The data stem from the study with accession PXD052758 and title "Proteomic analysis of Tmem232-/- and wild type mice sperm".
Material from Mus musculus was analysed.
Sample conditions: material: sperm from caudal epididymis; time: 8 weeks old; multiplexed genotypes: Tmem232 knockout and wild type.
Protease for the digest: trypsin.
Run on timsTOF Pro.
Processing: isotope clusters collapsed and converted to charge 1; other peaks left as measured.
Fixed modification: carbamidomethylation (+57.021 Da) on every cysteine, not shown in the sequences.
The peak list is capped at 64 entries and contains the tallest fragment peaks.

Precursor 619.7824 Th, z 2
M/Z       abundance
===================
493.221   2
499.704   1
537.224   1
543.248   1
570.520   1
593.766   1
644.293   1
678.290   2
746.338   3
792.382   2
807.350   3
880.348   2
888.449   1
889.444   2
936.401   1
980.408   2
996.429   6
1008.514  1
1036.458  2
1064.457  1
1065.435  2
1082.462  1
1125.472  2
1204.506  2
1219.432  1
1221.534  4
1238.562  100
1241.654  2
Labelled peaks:
493.221 → b4
543.248 → y4-H2O
678.290 → b6
746.338 → y6
807.350 → b7
880.348 → y7-NH3
996.429 → y8
1064.457 → b9
1125.472 → y9
1238.562 → precursor
Candidates, best first:
1. LEVEGQEQER with a sodium ion in place of a proton (+21.982 Da) (unlocalised) (40%)